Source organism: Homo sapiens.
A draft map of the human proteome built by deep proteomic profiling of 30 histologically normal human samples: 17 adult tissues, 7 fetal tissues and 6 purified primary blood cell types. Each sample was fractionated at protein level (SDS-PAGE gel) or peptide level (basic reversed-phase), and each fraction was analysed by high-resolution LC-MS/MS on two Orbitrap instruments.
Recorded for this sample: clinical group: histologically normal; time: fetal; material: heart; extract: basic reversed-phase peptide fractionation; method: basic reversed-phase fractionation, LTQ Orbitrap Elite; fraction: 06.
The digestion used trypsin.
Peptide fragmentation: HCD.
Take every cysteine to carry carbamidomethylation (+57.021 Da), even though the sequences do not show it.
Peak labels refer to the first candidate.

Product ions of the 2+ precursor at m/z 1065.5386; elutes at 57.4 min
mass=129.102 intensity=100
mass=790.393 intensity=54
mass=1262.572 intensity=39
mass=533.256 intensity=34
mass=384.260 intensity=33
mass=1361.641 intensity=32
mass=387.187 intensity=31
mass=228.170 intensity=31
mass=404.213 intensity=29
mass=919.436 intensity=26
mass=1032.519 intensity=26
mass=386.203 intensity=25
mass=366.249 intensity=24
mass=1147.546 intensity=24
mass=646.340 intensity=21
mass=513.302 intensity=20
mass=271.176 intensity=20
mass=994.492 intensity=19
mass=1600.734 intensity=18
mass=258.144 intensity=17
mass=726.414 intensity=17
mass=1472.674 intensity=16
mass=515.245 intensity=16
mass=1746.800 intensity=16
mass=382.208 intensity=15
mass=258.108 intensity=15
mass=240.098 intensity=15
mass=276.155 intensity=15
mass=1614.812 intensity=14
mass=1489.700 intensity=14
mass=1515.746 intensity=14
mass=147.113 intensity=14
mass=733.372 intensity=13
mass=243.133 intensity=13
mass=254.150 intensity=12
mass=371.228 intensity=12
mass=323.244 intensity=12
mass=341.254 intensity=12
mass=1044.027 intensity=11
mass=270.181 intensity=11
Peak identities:
147.113	y1 +K
276.155	y2 +E
404.213	y3 +Q
533.256	y4 +E
646.340	y5 +L
733.372	y6 +S
790.393	y7 +G
919.436	y8 +E
1032.519	y9 +L
1147.546	y10 +D
1262.572	y11 +D
1361.641	y12 +V
1489.700	y13 +Q
1746.800	y15 +EQ
994.492	y17++ +KL
271.176	b2 +(+43.01)-VK
384.260	b3 +L
513.302	b4 +E
129.102	y1-H2O
258.144	y2-H2O
386.203	y3-H2O
387.187	y3-NH3
515.245	y4-H2O
1472.674	y13-NH3
1600.734	y14-NH3
254.150	b2-NH3
366.249	b3-H2O
240.098	internal EQ-H2O
243.133	internal LE
258.108	internal EQ
371.228	internal KLE
Ranking:
* (+43.01)-VKLEQQVDDLEGSLEQEK	fairly confident
Formula: C89H148N24O36
Calculated monoisotopic mass: 2129.0488 Da
Bonds covered: 17 of 17
Precursor neutral mass: 2129.063 Da
Order not shown by the fragments: none